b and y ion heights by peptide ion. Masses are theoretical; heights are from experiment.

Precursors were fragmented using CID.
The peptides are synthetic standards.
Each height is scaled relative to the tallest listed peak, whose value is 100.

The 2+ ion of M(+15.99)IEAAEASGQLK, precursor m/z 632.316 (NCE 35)
260.1969	5	y_2
261.1267	22	b_2
388.2554	2	y_3
390.1693	34	b_3
445.2769	28	y_4
461.2065	24	b_4
532.3090	59	y_5
603.3461	47	y_6
661.2861	17	b_6
732.3887	79	y_7
803.4258	66	y_8
819.3553	14	b_8
874.4629	81	y_9
876.3768	4	b_9
1003.5055	100	y_10
1004.4354	48	b_10
1116.5895	3	y_11
1117.5194	12	b_11

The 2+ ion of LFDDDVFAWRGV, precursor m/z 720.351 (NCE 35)
261.1598	2	b_2
376.1867	3	b_3
475.2481	2	y_8++
491.2137	5	b_4
588.3253	24	y_5
590.2751	6	y_10++
606.2406	7	b_5
633.3011	2	b_10++
661.8118	100	b_11++
663.8093	22	y_11++
705.3090	30	b_6
735.3937	29	y_6
834.4621	9	y_7
852.3774	10	b_7
923.4146	2	b_8
949.4890	5	y_8
1064.5160	3	y_9
1109.4939	2	b_9
1179.5430	15	y_10
1326.6113	2	y_11

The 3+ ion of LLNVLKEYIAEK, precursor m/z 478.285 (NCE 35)
227.1754	15	b_2
276.1554	1	y_2
312.1736	1	y_5++
341.2183	5	b_3
347.1925	9	y_3
405.7578	2	b_7++
440.2867	10	b_4
460.2766	21	y_4
487.2895	1	b_8++
497.2844	14	y_8++
546.8186	12	y_9++
553.3708	4	b_5
603.8401	100	y_10++
623.3399	5	y_5
660.3821	38	y_11++
752.3825	7	y_6
810.5084	2	b_7
973.5717	1	b_8
993.5615	1	y_8

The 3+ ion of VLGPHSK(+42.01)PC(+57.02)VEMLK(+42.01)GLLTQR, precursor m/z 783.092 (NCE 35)
303.1775	6	y_2
404.2252	37	y_3
429.2638	2	y_7++
485.8058	2	y_8++
509.7606	1	b_9++
517.3093	26	y_4
551.3260	2	y_9++
559.2948	2	b_10++
615.8474	2	y_10++
623.8161	3	b_11++
630.3933	5	y_5
687.4148	36	y_6
689.3363	12	b_12++
745.3969	3	y_12++
745.8784	14	b_13++
761.4304	6	b_7
830.9311	60	b_14++
857.5203	11	y_7
858.4832	4	b_8
859.4418	17	b_15++
878.9761	2	y_14++
915.9839	63	b_16++
922.4921	1	y_15++
970.6044	5	y_8
972.5259	100	b_17++
1023.0497	19	b_18++
1068.0586	2	y_18++
1087.0790	12	b_19++
1101.6449	3	y_9
1117.5823	2	b_10
1124.6007	1	y_19++
1230.6875	1	y_10
1246.6249	2	b_11
1490.7494	2	b_13

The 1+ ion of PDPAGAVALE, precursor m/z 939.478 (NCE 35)
381.1768	2	b_4
431.2500	1	y_4
438.1983	2	b_5
509.2354	18	b_6
559.3086	3	y_6
608.3038	42	b_7
679.3409	61	b_8
727.3985	41	y_8
792.4250	100	b_9

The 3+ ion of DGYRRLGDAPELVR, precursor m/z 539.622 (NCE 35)
175.1190	8	y_1
307.1870	15	y_5++
387.2714	23	y_3
409.7170	100	b_7++
467.2305	92	b_8++
613.3668	31	y_5
615.7968	31	b_11++
672.3387	31	b_12++
684.4039	85	y_6
721.8730	38	b_13++
722.9046	15	y_12++

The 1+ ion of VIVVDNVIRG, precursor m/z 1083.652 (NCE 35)
411.2966	2	b_4
444.2929	1	y_4
526.3235	1	b_5
558.3358	100	y_5
640.3665	5	b_6
673.3628	4	y_6
739.4349	8	b_7
772.4312	1	y_7
852.5189	2	b_8
871.4996	2	y_8
984.5837	1	y_9
1008.6201	25	b_9

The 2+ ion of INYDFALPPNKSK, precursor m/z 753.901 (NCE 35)
228.1343	2	b_2
391.1976	2	b_3
476.2827	1	y_4
501.2926	2	y_9++
506.2245	4	b_4
558.8060	3	y_10++
573.3355	4	y_5
637.3324	2	b_11++
640.3377	13	y_11++
653.2930	6	b_5
670.3882	100	y_6
680.8484	2	b_12++
697.3591	7	y_12++
724.3301	18	b_6
783.4723	13	y_7
837.4141	17	b_7
854.5094	10	y_8
1001.5778	14	y_9
1116.6047	6	y_10
1279.6681	5	y_11
1360.6896	3	b_12

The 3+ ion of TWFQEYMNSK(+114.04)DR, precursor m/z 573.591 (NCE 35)
288.1343	14	b_2
290.1459	2	y_2
367.1830	2	y_5++
432.7032	1	y_6++
435.2027	2	b_3
514.2349	3	y_7++
532.2838	2	y_3
563.2612	1	b_4
619.3158	3	y_4
642.7855	3	y_9++
692.3038	2	b_5
716.3197	100	y_10++
733.3588	5	y_5
809.3594	2	y_11++
855.3672	3	b_6
864.3992	2	y_6
1027.4625	1	y_7
1156.5051	1	y_8

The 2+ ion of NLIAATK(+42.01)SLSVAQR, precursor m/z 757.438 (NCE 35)
228.1343	3	b_2
303.1775	21	y_2
341.2183	20	b_3
374.2146	96	y_3
412.2554	9	b_4
473.2831	60	y_4
483.2926	8	b_5
551.8144	2	y_10++
560.3151	100	y_5
584.3402	8	b_6
587.3329	2	y_11++
643.8750	22	y_12++
673.3992	26	y_6
700.4170	2	y_13++
760.4312	3	y_7
841.4778	14	b_8
930.5367	22	y_8
954.5618	35	b_9
1031.5844	32	y_9
1041.5939	40	b_10
1102.6215	30	y_10
1140.6624	21	b_11
1173.6586	48	y_11
1211.6995	28	b_12
1286.7427	5	y_12
1339.7579	25	b_13

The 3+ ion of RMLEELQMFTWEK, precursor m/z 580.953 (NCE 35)
201.1201	1	b_3++
276.1554	6	y_2
288.1489	2	b_2
330.1627	5	b_5++
355.6790	6	y_5++
386.7047	56	b_6++
401.2329	5	b_3
421.1993	32	y_6++
450.7340	43	b_7++
462.2347	23	y_3
485.2286	33	y_7++
516.2543	100	b_8++
530.2755	10	b_4
541.7706	13	y_8++
563.2824	69	y_4
589.7885	16	b_9++
606.2919	1	y_9++
640.3123	39	b_10++
659.3181	69	b_5
670.8132	1	y_10++
710.3508	83	y_5
733.3520	9	b_11++
772.4022	35	b_6
797.8733	56	b_12++
841.3913	76	y_6
900.4608	40	b_7
969.4499	23	y_7
1031.5012	6	b_8